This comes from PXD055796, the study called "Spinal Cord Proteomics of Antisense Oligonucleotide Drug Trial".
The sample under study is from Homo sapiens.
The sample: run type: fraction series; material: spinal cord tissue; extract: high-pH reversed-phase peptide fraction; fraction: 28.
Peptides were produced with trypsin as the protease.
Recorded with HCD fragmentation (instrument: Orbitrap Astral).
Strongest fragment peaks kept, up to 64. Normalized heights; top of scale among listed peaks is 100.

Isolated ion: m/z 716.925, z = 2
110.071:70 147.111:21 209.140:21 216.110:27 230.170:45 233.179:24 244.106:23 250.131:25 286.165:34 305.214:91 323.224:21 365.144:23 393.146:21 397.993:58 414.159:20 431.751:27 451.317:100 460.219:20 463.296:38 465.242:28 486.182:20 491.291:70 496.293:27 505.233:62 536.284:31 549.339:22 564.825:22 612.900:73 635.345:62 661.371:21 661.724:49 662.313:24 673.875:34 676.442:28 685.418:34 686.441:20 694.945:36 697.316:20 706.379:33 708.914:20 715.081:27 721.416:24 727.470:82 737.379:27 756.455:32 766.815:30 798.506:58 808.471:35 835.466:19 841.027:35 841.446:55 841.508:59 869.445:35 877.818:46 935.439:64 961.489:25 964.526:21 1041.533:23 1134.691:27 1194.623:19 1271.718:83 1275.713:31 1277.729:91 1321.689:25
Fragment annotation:
cleaved tag 305.214
y1 451.317
b1 465.242
b2 536.284
b3 635.345
y3 685.418
y4 798.506
b5 835.466
b6-18 964.526
Possible peptides:
- [+304.2071]-C[+57.0215]AVLSFK[+304.2071] | fairly high, 90%
PTMs: a TMTpro tag on the N-terminus, carbamidomethylation on C1 and a TMTpro tag on K7
Protein match: Protein polybromo-1 (PBRM1, Q86U86)
Position in protein: 1233-1239
Taxon: Homo sapiens